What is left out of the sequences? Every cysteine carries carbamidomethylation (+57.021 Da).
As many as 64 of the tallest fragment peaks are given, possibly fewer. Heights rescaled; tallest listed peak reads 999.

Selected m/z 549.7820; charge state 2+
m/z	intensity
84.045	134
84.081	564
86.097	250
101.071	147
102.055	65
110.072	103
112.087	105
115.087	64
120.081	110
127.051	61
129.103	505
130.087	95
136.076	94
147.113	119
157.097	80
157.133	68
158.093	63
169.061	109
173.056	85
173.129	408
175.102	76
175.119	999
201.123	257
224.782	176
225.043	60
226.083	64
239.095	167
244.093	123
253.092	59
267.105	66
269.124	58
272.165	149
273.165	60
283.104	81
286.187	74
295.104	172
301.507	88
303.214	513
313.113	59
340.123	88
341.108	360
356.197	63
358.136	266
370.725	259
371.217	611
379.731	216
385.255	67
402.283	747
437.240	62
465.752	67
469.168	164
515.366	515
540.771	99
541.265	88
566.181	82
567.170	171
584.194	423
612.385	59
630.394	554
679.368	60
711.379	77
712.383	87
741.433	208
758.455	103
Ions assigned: {"175.119": "y1", "303.214": "y2", "402.283": "y3", "515.366": "y4", "630.394": "y5", "758.455": "y6", "379.731": "y6^2", "437.240": "y7^2", "465.752": "y8^2", "169.061": "b2", "226.083": "b3", "341.108": "b4", "469.168": "b5", "584.194": "b6", "158.093": "y1-17", "286.187": "y2-17", "385.255": "y3-17", "612.385": "y5-18", "741.433": "y6-17", "370.725": "y6-18^2", "371.217": "y6-17^2", "566.181": "b6-18", "567.170": "b6-17", "84.045": "a1", "313.113": "a4", "540.771": "prec-18^2", "541.265": "prec-17^2", "173.056": "int. GD", "244.093": "int. DQ", "358.136": "int. GGDQ", "84.081": "immonium K-17", "86.097": "immonium L/I", "101.071": "immonium Q", "112.087": "immonium R-17"}
Proposed peptide: (pyro)-QGGDQDIVKR
Confidence in the match: 0.99
Mods: cyclisation to pyroglutamate on the N-terminus | Molecular formula: C45H75N15O17 | Monoisotopic mass: 1097.5465 Da | Error: +2.6 ppm | Explained intensity: 70% | Bond coverage: 8 of 9 | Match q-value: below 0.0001 | Neutral mass: 1097.549 Da

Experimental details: Sample from Streptomyces peucetius subsp. caesius. enzyme=trypsin. Spectra from Q Exactive HF, fragmentation method HCD.